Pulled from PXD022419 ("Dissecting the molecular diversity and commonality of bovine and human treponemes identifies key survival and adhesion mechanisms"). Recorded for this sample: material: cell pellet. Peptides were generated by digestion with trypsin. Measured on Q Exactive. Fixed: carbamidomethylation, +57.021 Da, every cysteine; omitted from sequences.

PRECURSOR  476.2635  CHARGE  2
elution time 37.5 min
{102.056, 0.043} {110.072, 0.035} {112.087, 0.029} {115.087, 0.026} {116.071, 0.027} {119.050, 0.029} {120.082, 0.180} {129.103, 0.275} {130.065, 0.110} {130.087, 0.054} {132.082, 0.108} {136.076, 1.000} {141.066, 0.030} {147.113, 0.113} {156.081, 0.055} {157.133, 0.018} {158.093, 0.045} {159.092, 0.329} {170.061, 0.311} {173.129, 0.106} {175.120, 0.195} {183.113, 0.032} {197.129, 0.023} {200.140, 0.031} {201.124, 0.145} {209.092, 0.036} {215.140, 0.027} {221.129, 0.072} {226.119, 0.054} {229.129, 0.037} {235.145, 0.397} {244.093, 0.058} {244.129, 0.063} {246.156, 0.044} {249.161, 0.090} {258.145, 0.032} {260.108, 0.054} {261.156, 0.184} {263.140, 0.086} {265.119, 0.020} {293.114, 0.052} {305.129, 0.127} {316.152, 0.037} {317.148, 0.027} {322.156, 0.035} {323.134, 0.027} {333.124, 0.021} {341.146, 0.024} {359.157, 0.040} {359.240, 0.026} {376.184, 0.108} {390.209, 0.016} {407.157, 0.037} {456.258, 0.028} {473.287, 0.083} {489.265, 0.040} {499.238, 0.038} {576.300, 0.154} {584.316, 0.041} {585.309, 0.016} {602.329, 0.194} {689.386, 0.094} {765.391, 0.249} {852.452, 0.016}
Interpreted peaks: 147.113 y1 +K, 261.156 y2 +N, 376.184 y3 +D, 489.265 y4 +L, 576.300 y5 +S, 689.386 y6 +I, 852.452 y7 +Y, 263.140 b2 +VY, 129.103 y1-H2O, 130.087 y1-NH3, 244.129 y2-NH3, 359.157 y3-NH3, 235.145 a2, 316.152 internal-SLD, 136.076 imm. Y
Rank 1: VYISLDNK, 99%
Modified residues: none
Monoisotopic mass: 950.5073 Da
Error: +5.4 ppm
Explained intensity: 43%
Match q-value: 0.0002
Protein match: Uncharacterized protein (HMPREF9195_01049, A0AA87TF90)
Precursor neutral mass: 950.512 Da
Apparently also in the isolation window: WYENIAR, 2+, precursor 476.24. Ions: 175.120 y1, 246.156 y2, 359.240 y3, 473.287 y4, 602.329 y5, 765.391 y6